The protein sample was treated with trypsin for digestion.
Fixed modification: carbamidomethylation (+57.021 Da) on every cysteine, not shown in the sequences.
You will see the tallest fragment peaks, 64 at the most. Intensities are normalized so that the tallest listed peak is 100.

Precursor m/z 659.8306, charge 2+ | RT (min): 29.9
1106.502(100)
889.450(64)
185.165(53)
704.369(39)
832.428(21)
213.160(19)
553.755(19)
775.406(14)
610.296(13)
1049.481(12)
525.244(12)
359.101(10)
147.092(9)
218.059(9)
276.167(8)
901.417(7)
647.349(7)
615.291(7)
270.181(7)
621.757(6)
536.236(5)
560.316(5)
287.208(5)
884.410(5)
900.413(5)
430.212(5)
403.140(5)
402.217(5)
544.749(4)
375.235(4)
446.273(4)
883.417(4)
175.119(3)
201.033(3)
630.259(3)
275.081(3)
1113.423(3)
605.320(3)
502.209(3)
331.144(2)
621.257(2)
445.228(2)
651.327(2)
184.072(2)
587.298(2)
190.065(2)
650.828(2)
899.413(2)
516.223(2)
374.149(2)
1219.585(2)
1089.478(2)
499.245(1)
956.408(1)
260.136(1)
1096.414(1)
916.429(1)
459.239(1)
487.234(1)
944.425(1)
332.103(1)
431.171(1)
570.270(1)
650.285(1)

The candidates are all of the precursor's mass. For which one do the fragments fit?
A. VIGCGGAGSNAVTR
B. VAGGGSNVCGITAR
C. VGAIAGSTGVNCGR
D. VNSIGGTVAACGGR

A fits best. b and y ions matched: 23 for A, 3 for B, 3 for C and 3 for D.

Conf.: near certain, 99%
Marked peaks: 175.119 (y1); 276.167 (y2); 375.235 (y3); 446.273 (y4); 560.316 (y5); 647.349 (y6); 704.369 (y7); 775.406 (y8); 832.428 (y9); 889.450 (y10); 445.228 (y10^2); 1049.481 (y11); 525.244 (y11^2); 1106.502 (y12); 553.755 (y12^2); 1219.585 (y13); 610.296 (y13^2); 213.160 (b2); 270.181 (b3); 430.212 (b4); 487.234 (b5); 615.291 (b7); 944.425 (b11); 1089.478 (y12-NH3); 544.749 (y12-H2O^2); 185.165 (a2); 402.217 (a4); 459.239 (a5); 587.298 (a7); 916.429 (a11); 650.828 (precursor-H2O^2); 190.065 (GC-CO internal); 218.059 (GC internal); 275.081 (GCG internal); 331.144 (IGC internal); 332.103 (GCGG internal); 651.327 (precursor-H2O^2+i)